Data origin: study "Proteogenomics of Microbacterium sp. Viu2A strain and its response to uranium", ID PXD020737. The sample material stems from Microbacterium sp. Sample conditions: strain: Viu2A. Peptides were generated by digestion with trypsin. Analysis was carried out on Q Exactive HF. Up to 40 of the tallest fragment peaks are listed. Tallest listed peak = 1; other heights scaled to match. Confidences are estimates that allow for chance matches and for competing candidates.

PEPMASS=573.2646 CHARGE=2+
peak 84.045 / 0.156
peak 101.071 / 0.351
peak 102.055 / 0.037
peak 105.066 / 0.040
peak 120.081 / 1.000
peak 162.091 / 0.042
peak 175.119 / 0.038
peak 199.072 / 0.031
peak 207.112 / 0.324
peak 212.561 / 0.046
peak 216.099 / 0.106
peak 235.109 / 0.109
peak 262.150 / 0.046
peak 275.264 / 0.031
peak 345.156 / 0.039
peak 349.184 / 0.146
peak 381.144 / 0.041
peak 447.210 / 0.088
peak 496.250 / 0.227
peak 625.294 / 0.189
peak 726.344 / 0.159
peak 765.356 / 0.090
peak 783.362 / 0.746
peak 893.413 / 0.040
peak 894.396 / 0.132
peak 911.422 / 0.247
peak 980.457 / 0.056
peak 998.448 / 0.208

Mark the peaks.
imm(E-H2O) = 84.045, imm(Q) = 101.071, imm(E) = 102.055, imm(F) = 120.081, y1 = 175.119, a2 = 207.112, internal SQ = 216.099, b2 = 235.109, y2 = 262.150, b3-H2O = 345.156, y3 = 349.184, y8-H2O++ = 447.210, y4 = 496.250, y5 = 625.294, y6 = 726.344, y7-H2O = 765.356, y7 = 783.362, y8-H2O = 893.413, y8-NH3 = 894.396, y8 = 911.422, y9-H2O = 980.457, y9 = 998.448

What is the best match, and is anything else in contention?
FSQGTEFSSR (confidence 99%)

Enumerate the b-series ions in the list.
b2.

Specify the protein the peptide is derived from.
DsbA family protein (NMQ05_14485, A0ACD4B497, Microbacterium maritypicum), residues 110 to 119; the same sequence is also encoded elsewhere (other genes: 2).

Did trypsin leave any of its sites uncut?
Zero.